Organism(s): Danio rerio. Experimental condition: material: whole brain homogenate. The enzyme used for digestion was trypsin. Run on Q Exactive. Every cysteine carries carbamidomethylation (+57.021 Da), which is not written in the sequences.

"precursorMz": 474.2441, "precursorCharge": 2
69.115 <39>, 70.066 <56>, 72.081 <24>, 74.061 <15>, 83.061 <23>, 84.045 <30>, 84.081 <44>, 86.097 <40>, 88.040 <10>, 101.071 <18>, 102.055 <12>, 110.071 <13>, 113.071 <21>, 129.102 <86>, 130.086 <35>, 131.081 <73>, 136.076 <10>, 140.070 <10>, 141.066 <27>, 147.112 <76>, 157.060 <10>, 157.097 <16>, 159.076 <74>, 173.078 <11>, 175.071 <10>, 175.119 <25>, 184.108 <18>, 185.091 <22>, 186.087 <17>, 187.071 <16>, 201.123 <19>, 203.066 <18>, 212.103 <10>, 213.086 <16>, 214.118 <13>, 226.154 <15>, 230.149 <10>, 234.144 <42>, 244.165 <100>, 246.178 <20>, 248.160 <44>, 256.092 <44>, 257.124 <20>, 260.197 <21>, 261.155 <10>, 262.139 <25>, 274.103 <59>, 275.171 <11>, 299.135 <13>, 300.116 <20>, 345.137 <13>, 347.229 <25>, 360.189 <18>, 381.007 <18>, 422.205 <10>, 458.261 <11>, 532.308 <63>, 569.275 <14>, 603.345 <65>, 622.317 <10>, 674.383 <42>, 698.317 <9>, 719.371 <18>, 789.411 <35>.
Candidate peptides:
  ASDAAGQLSK	99%
Elemental formula: C38H66N12O16; Explained intensity: 57%; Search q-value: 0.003; Protein: Apolipoprotein Eb (apoeb, O42364); Residues: 91-100; Organism: Danio rerio; Termini: one end was not made by the enzyme; Residues the ladder does not order: A1-S2, G6-Q7
Fragment assignments: {"y1 +K": 147.112, "y2 +S": 234.144, "y3 +L": 347.229, "y5 +GQ": 532.308, "y6 +A": 603.345, "y7 +A": 674.383, "y8 +D": 789.411, "b2 +AS": 159.076, "b3 +D": 274.103, "b4 +A": 345.137, "y1-H2O": 129.102, "y1-NH3": 130.086, "y4-NH3": 458.261, "b2-H2O": 141.066, "b3-H2O": 256.092, "a2": 131.081, "int. SD-CO": 175.071, "int. GQ": 186.087, "int. DA": 187.071, "int. LS": 201.123, "int. SD": 203.066, "int. AGQ": 257.124, "Q-NH3 immonium": 84.045, "K-NH3 immonium": 84.081, "L/I immonium": 86.097, "D immonium": 88.040, "Q immonium": 101.071}